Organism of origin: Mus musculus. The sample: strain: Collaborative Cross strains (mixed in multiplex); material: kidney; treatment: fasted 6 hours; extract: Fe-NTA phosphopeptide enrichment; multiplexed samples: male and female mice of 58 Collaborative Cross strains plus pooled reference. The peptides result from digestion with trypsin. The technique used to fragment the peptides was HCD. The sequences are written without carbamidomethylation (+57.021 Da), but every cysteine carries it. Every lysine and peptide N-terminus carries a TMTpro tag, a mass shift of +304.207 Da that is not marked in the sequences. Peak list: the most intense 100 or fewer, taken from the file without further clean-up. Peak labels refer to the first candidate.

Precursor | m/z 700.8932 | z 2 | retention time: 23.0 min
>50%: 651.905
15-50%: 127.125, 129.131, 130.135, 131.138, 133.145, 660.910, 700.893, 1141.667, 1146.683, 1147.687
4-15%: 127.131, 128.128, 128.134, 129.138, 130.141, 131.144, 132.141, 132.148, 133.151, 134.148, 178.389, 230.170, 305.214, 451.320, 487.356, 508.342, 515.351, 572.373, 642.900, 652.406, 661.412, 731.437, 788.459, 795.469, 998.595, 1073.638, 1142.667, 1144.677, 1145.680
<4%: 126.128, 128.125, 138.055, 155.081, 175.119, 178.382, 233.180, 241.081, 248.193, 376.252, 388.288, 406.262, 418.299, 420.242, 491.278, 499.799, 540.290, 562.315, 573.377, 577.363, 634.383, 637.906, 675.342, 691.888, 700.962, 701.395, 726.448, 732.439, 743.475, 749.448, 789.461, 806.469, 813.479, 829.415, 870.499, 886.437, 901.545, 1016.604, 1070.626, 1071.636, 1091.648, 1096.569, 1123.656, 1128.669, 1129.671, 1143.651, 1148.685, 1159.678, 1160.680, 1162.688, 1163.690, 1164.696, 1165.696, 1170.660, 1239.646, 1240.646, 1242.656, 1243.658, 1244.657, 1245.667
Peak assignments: y1 (451.320), y2 (508.342), y3 (675.342), y5 (829.415), y6 (886.437), b2 (515.351), b3 (572.373), b5 (726.448), y3-H3PO4 (577.363), y4-H3PO4 (634.383), y5-H3PO4 (731.437), y6-H3PO4 (788.459), y7-H3PO4 (901.545), b6-H3PO4 (795.469), a2 (487.356), prec-H3PO4(2+) (651.905), prec-H2O(2+) (691.888), prec(2+) (700.893), internal-GP (155.081), tag ion (305.214), reporter (126.128), reporter (127.125), reporter (127.131), reporter (128.125), reporter (128.128), reporter (128.134), reporter (129.131), reporter (129.138), reporter (130.135), reporter (130.141), reporter (131.138), reporter (131.144), reporter (132.141), reporter (132.148), reporter (133.145), reporter (133.151), reporter (134.148), b3 iso1 (573.377), prec-H3PO4(2+) iso1 (652.406), prec(2+) iso1 (701.395), y5-H3PO4 iso1 (732.439), y6-H3PO4 iso1 (789.461)
Peptide matches:
* PLGPGS(+79.97)GK	0.99
Mods: phosphorylation on S6
Molecular formula: C47[13C]14H104N11[15N]4O19P
Error: -0.2 ppm
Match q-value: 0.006
Organism: Mus musculus
Measured neutral mass: 1399.772 Da
Order taken from the database: P1-L2, P4-G5